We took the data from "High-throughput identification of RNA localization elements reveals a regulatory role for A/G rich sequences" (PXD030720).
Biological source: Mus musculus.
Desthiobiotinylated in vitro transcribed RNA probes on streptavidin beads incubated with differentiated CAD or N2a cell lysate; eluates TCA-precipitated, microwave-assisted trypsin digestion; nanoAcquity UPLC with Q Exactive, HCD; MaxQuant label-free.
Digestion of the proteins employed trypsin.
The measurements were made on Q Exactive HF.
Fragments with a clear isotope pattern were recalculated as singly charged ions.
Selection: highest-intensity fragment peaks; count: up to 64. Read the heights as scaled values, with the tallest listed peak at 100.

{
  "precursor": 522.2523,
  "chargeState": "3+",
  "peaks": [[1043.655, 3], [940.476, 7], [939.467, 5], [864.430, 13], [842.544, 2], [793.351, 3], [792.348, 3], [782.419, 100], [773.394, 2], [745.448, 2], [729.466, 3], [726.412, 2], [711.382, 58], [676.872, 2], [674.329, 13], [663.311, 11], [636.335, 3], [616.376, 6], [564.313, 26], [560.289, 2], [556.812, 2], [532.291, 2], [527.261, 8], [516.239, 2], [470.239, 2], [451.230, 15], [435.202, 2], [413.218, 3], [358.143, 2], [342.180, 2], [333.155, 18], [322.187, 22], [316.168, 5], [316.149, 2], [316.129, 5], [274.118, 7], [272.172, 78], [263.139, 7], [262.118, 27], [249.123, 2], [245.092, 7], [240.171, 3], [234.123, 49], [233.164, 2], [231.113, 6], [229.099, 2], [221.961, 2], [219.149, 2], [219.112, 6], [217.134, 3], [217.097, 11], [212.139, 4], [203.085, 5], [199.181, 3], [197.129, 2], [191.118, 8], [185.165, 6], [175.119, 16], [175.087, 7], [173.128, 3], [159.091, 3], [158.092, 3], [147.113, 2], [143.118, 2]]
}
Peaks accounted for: 158.092 y1-NH3 | 175.119 y1 | 272.172 y2 | 316.168 PFA internal | 342.180 PPF internal | 413.218 PPFA internal | 516.239 y4 | 527.261 b6 | 560.289 PPFAF internal | 663.311 y5 | 674.329 b7 | 773.394 b8 | 792.348 y6
ID: GGPPFAFVEFEDPR
P(correct): 99%
Modified residues: none
Molecular formula: C74H101N17O21
Monoisotopic mass: 1563.7358 Da
Precursor error: -0.5 ppm
Bonds covered: 7 of 13
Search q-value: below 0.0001
Protein's organism: Mus musculus
Observed mass: 1563.735 Da